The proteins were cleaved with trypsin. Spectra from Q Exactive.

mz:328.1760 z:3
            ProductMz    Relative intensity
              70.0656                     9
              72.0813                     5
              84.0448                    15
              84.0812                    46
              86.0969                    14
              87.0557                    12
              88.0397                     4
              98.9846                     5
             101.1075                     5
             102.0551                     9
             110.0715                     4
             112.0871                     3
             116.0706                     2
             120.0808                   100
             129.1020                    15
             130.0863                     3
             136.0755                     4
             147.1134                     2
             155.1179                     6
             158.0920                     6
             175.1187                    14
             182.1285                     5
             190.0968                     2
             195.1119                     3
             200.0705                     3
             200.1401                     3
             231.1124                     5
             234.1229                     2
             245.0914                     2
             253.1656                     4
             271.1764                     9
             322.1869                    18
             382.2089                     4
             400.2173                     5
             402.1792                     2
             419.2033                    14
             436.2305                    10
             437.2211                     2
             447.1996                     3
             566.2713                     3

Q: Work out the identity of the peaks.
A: 84.0448 (imm(E-H2O)) | 84.0812 (imm(K-NH3)) | 87.0557 (imm(N)) | 101.1075 (a1) | 102.0551 (imm(E)) | 112.0871 (imm(R-NH3)) | 120.0808 (imm(F)) | 158.0920 (y1-NH3) | 175.1187 (y1) | 182.1285 (b2-H2O) | 200.1401 (b2) | 253.1656 (b3-H2O) | 271.1764 (b3) | 322.1869 (y2) | 382.2089 (b4-H2O) | 400.2173 (b4) | 419.2033 (y3-NH3) | 436.2305 (y3) | 566.2713 (y4-NH3)

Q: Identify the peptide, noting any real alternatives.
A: KAAEFNFR 99%